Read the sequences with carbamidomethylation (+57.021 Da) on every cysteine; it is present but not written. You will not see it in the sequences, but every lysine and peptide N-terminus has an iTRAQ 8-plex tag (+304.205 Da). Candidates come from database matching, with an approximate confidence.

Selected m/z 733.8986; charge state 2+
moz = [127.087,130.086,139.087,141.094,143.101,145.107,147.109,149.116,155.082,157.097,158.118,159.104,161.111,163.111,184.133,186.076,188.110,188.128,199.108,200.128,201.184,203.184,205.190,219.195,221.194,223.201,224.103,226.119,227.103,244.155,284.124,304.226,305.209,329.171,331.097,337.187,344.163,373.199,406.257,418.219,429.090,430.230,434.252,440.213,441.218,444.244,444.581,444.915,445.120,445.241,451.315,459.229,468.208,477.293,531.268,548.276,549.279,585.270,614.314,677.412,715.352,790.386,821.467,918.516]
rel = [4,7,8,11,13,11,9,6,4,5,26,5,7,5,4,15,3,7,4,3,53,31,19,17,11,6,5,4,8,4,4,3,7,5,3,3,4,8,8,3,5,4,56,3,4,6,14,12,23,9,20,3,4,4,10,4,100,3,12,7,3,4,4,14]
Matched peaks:
451.315 → y1 +K
677.412 → y3 +PE
821.467 → y5 +SG
918.516 → y6 +P
434.252 → b1 +E
549.279 → b2 +D
790.386 → b5 +PSG
531.268 → b2-H2O
715.352 → b4-H2O
406.257 → a1
284.124 → int(GPE)
468.208 → int(PSGPE)
305.209 → whole tag
Interpretation: EDPSGPEK [99%]
Modified residues: only the fixed ones
Explained intensity: 35%
Bond coverage: 5 of 7
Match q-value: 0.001
Order not shown by the fragments: S4-G5, P6-E7

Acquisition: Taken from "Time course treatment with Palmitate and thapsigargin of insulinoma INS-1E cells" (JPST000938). Species: Rattus rattus. Experimental condition: material: INS-1E insulinoma cells; strain: INS-1E. For digestion, trypsin was used. MS instrument: LTQ Orbitrap Velos | fragmentation: HCD.